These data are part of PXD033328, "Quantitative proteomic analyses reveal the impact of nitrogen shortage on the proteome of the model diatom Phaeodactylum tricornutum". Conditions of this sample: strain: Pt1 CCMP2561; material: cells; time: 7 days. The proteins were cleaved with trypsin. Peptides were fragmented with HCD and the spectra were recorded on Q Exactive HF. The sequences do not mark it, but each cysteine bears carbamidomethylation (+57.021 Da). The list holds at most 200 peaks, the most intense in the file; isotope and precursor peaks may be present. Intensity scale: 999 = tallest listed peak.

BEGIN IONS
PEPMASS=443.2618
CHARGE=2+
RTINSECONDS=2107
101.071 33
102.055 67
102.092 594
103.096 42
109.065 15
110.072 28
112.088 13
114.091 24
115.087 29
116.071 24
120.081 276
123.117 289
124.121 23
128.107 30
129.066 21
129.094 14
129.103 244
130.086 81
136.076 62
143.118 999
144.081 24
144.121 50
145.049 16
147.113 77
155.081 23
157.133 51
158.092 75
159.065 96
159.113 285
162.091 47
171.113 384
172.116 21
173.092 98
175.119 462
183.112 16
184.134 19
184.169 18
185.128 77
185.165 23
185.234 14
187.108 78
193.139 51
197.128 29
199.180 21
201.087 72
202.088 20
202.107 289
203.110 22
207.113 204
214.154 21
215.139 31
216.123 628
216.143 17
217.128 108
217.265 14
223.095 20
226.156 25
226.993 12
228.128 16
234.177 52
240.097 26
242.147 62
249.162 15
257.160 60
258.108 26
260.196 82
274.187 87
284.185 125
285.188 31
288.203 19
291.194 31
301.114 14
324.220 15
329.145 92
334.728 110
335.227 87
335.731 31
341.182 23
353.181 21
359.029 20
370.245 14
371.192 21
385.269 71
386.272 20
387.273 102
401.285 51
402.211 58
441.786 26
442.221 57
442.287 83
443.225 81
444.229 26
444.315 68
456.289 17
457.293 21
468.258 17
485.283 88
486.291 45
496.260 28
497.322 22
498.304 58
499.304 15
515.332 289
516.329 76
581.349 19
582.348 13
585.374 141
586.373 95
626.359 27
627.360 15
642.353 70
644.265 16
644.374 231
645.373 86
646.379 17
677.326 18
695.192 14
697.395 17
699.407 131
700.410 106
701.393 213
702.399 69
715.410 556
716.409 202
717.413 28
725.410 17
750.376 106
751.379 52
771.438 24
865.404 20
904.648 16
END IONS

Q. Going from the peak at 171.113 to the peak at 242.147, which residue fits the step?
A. Gap: 71.034 | Match: alanine (A) | Residue mass: 71.037

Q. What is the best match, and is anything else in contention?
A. GLAEQLVR
Certainty: 0.99
Runners-up: n/a

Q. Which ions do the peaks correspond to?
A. Imm-Q = 101.071, Imm-E = 102.055, Imm-R-NH3 = 112.088, a2 = 143.118, a2 13C = 144.121, y1-NH3 = 158.092, b2 = 171.113, b2 13C = 172.116, y1 = 175.119, a3 = 214.154, b3 = 242.147, y2-NH3 = 257.160, y2 = 274.187, int(AEQ) = 329.145, b4-H2O = 353.181, y3-NH3 = 370.245, b4 = 371.192, y3 = 387.273, y4-H2O = 497.322, y4-NH3 = 498.304, y4-NH3 13C = 499.304, y4 = 515.332, y5-H2O = 626.359, y5-H2O 13C = 627.360, y5 = 644.374, y5 13C = 645.373, y5 13C2 = 646.379, y6-H2O = 697.395, y6 = 715.410, y6 13C = 716.409, y6 13C2 = 717.413

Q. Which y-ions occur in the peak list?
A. y1, y2, y3, y4, y5 and y6.